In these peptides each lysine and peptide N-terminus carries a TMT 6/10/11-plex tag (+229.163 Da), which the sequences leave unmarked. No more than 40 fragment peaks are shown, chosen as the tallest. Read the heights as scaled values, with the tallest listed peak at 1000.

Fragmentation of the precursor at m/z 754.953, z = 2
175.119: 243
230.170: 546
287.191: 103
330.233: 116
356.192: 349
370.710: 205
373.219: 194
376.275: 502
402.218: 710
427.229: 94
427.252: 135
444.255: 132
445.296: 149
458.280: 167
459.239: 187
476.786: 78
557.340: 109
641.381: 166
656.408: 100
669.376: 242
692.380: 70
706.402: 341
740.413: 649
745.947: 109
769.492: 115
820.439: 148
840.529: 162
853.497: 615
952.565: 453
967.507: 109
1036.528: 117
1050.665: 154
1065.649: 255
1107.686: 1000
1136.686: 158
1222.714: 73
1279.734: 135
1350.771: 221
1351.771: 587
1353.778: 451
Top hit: GDGPIALVLAPTR (secure)
Molecular formula: C65[13C]4H118N17[15N]O19
Monoisotopic mass: 1507.8925 Da
Precursor neutral mass: 1507.891 Da
Identified fragments:
175.119: 243 "y1+"
230.170: 546 "tag ion"
287.191: 103 "b1+"
330.233: 116 "?"
356.192: 349 "y3-NH3+"
370.710: 205 "?"
373.219: 194 "y3+"
376.275: 502 "?"
402.218: 710 "b2+"
427.229: 94 "y4-NH3+"
427.252: 135 "?"
444.255: 132 "y4+"
445.296: 149 "?"
458.280: 167 "?"
459.239: 187 "b3+"
476.786: 78 "?"
557.340: 109 "y5+"
641.381: 166 "a5+"
656.408: 100 "y6+"
669.376: 242 "b5+"
692.380: 70 "?"
706.402: 341 "?"
740.413: 649 "b6+"
745.947: 109 "precursor-H2O++"
769.492: 115 "y7+"
820.439: 148 "?"
840.529: 162 "y8+"
853.497: 615 "b7+"
952.565: 453 "b8+"
967.507: 109 "?"
1036.528: 117 "?"
1050.665: 154 "y10+"
1065.649: 255 "b9+"
1107.686: 1000 "y11+"
1136.686: 158 "b10+"
1222.714: 73 "y12+"
1279.734: 135 "?"
1350.771: 221 "?"
1351.771: 587 "?"
1353.778: 451 "?"

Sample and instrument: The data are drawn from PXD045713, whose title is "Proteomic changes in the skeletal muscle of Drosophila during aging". Organism(s): Drosophila melanogaster. Conditions of this sample: run type: fraction series; strain: w1118; material: thorax (skeletal muscle), male; mixed conditions: age 1 week and 8 weeks; fraction: 1. Protease used: trypsin. Fragmentation: HCD; instrument: Orbitrap Fusion.